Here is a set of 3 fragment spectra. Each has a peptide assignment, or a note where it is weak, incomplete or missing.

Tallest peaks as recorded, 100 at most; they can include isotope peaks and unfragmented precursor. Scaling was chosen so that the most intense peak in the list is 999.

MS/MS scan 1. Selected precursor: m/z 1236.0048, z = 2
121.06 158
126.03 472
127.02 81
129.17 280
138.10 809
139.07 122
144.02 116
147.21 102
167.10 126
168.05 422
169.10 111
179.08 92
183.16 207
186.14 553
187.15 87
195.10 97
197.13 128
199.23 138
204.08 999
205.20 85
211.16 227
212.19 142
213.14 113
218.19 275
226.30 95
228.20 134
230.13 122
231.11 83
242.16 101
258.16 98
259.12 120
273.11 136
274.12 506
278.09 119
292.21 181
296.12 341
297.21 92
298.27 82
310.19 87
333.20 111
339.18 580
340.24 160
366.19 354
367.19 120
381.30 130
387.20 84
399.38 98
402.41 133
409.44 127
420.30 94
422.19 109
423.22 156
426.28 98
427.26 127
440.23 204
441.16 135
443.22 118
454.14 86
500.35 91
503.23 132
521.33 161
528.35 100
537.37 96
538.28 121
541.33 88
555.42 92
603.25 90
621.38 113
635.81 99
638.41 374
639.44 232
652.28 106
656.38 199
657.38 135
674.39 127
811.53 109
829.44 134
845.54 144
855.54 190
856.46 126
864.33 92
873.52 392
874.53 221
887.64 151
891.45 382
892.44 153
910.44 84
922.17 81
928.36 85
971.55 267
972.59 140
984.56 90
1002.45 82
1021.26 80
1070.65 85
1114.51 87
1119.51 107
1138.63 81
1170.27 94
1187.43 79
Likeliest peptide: ESPLQTPT(ph)EDGSEEPGSETSDAK [0.55] or ESPLQTPTEDGS(ph)EEPGSETSDAK [0.15] or ESPLQTPTEDGSEEPGS(ph)ETSDAK [0.05] or ESPLQT(ph)PTEDGSEEPGSETSDAK [0.05] or something else [0.20]
Peak identities, assuming the first: 147.21 -> y1, 218.19 -> y2, 333.20 -> y3, 420.30 -> y4, 521.33 -> y5, 891.45 -> y9, 427.26 -> b4, 555.42 -> b5, 656.38 -> b6, 129.17 -> y1-H2O, 1002.45 -> y10-H2O, 199.23 -> b2-H2O, 296.12 -> b3-H2O, 537.37 -> b5-H2O, 538.28 -> b5-NH3, 638.41 -> b6-H2O, 1021.26 -> b20-H3PO4^2+, 892.44 -> y9 13C

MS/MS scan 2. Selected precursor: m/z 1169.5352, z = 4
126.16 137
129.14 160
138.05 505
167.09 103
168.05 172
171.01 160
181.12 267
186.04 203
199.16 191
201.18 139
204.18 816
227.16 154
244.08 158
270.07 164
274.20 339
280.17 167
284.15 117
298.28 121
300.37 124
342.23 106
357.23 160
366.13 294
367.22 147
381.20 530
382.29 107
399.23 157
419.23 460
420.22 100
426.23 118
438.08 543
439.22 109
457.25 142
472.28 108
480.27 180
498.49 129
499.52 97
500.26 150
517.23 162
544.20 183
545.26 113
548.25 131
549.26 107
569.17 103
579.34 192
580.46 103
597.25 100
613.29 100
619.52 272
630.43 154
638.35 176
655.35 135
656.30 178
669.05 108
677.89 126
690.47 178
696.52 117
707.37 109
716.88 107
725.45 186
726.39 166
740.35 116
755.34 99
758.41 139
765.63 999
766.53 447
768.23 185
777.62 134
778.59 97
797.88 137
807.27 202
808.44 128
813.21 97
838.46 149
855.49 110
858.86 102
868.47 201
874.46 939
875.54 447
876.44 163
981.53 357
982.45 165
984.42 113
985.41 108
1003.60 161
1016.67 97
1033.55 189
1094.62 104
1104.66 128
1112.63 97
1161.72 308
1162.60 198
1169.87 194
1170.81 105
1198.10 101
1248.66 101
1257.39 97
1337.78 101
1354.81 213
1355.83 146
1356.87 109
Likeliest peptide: QDIC(cam)LKPSPDTVPTVTVSEPEDDSPGSIT(ph)PPSSGTEPSAAESQGK [0.30] or QDIC(cam)LKPSPDTVPTVTVSEPEDDS(ph)PGSITPPSSGTEPSAAESQGK [0.25] or QDIC(cam)LKPSPDTVPTVTVSEPEDDSPGS(ph)ITPPSSGTEPSAAESQGK [0.10] or QDIC(cam)LKPSPDTVPTVTVS(ph)EPEDDSPGSITPPSSGTEPSAAESQGK [0.10] or something else [0.25]
Peak identities, assuming the first: 204.18 -> y2, 419.23 -> y4, 548.25 -> y5, 619.52 -> y6, 690.47 -> y7, 874.46 -> y9, 438.08 -> y9^2+, 1003.60 -> y10, 1104.66 -> y11, 1161.72 -> y12, 1248.66 -> y13, 765.63 -> y16^2+, 244.08 -> b2, 357.23 -> b3, 517.23 -> b4, 630.43 -> b5, 758.41 -> b6, 855.49 -> b7, 677.89 -> b12^2+, 129.14 -> y1-H2O, 227.16 -> b2-NH3, 500.26 -> b4-NH3, 838.46 -> b7-NH3, 1354.81 -> b12 or b25^2+, 420.22 -> y4 13C, 875.54 -> y9 13C, 1162.60 -> y12 13C

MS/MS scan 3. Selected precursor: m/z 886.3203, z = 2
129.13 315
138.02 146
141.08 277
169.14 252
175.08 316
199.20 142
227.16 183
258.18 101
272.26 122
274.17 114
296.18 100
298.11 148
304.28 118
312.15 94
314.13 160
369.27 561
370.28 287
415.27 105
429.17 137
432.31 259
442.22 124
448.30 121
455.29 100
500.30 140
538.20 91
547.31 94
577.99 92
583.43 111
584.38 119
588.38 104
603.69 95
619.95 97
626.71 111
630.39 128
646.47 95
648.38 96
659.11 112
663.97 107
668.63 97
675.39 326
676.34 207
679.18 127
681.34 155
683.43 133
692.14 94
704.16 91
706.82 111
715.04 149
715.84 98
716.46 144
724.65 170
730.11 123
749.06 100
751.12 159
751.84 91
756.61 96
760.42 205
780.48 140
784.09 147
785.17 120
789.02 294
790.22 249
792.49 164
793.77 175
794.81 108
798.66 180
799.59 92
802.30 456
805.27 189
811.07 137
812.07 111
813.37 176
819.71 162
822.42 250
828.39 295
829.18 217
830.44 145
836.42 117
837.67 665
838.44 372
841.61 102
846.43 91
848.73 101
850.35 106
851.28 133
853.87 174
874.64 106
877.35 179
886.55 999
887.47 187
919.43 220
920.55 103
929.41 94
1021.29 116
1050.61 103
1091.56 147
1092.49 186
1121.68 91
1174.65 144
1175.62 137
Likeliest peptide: APESDT(ph)GDEDQDQER [0.75] or APES(ph)DTGDEDQDQER [0.25]
Peak identities, assuming the first: 175.08 -> y1, 304.28 -> y2, 432.31 -> y3, 547.31 -> y4, 675.39 -> y5, 919.43 -> y7, 1091.56 -> y9, 802.30 -> y13^2+, 169.14 -> b2, 298.11 -> b3, 500.30 -> b5, 681.34 -> b6, 415.27 -> y3-NH3, 141.08 -> a2, 837.67 -> parent-H3PO4^2+, 877.35 -> parent-H2O^2+, 920.55 -> y7 13C

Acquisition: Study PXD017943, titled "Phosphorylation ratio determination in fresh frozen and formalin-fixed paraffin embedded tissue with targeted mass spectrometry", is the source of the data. The material is from Homo sapiens. Recorded on Orbitrap Fusion Lumos. Fragment masses are of low resolution, good to about 0.5 m/z.